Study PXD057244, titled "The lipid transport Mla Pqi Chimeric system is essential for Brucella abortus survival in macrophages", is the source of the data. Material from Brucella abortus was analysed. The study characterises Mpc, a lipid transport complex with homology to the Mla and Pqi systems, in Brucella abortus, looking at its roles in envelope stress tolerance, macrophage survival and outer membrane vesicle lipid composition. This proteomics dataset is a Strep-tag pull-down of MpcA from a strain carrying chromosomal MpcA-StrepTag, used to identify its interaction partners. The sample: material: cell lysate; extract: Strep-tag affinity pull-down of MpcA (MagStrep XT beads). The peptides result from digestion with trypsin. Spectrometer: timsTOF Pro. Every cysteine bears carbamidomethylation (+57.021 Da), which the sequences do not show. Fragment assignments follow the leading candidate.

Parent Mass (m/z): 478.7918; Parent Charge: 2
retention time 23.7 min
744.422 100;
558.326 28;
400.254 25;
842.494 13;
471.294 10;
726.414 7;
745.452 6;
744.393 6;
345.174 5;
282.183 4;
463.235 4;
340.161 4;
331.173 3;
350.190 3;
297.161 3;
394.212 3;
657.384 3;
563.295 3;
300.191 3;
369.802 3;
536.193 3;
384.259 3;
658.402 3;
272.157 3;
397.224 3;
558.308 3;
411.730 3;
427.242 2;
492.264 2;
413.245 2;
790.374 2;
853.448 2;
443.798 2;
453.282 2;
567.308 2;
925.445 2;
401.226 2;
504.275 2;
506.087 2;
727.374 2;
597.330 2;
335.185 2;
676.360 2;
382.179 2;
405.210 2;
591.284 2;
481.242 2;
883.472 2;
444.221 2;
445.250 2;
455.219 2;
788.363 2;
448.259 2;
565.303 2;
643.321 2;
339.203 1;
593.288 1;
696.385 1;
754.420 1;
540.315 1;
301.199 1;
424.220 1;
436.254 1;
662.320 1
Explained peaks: 400.254 y4, 471.294 y5 +A, 558.326 y6 +S, 657.384 y7 +V, 744.422 y8 +S, 300.191 b3 +LVS, 540.315 y6-H2O, 726.414 y8-H2O, 413.245 y9-H2O++, 282.183 b3-H2O, 345.174 int(SVSA)
Candidate: LVSVSAPGVK
Chance of being right: 0.99
Elemental formula: C43H77N11O13; Calculated monoisotopic mass: 955.5702 Da; Precursor error: -1.2 ppm; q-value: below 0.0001; From protein: YncI copper-binding domain-containing protein (BruAb1_0054, Q57FW2); Location: 236-245